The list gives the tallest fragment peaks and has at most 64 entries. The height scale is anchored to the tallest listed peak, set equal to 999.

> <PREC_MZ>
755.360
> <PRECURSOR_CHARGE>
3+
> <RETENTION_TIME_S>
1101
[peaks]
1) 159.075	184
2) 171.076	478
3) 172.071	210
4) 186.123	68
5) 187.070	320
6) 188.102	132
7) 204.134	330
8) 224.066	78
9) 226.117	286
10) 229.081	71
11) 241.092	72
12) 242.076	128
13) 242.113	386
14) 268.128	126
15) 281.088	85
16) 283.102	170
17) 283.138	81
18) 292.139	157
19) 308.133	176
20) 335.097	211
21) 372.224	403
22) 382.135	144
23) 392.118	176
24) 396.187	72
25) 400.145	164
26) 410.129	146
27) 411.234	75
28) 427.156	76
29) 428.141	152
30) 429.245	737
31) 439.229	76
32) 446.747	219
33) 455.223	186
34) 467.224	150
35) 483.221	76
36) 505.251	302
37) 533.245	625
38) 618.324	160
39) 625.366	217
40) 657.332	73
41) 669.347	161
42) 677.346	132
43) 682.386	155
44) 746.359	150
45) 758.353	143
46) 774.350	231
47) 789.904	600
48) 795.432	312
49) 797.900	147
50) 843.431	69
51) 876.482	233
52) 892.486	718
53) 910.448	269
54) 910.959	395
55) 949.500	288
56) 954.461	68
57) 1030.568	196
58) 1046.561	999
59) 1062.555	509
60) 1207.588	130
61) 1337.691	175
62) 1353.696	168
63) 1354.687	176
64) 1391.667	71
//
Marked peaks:
159.075	a2
171.076	int. P(ox)G
172.071	int. NG
186.123	y2-H2O
187.070	b2
204.134	y2
226.117	int. GAP
242.113	int. P(ox)GA
268.128	int. GPP(ox)
283.102	b3-H2O
283.138	int. GAPG
292.139	int. PGH
372.224	y4
396.187	int. P(ox)GAPG
427.156	b5-H2O
428.141	b5-NH3
429.245	y5
446.747	y10 2+
483.221	int. P(ox)GAP(ox)GA
533.245	int. P(ox)GAPGH
625.366	y7
669.347	y15 2+
682.386	y8
789.904	y18 2+
795.432	y9
892.486	y10
910.448	y21 2+
949.500	y11
1046.561	y12
1337.691	y15
Candidate: GENGSP(ox)GAP(ox)GAPGHPGPP(ox)GPVGPAGK [very low]; alternatively GENGSP(ox)GAPGAPGHP(ox)GPP(ox)GPVGPAGK [very low]; alternatively GENGSP(ox)GAPGAP(ox)GHPGPP(ox)GPVGPAGK [very low]; alternatively GENGSPGAP(ox)GAPGHP(ox)GPP(ox)GPVGPAGK [very low]

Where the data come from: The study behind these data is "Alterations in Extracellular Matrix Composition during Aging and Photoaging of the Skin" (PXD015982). The sample was taken from Homo sapiens. The sample: material: skin, hip; extract: insoluble ECM fraction (CNBr digest). Digestion was done with trypsin. MS instrument: LTQ Orbitrap Velos.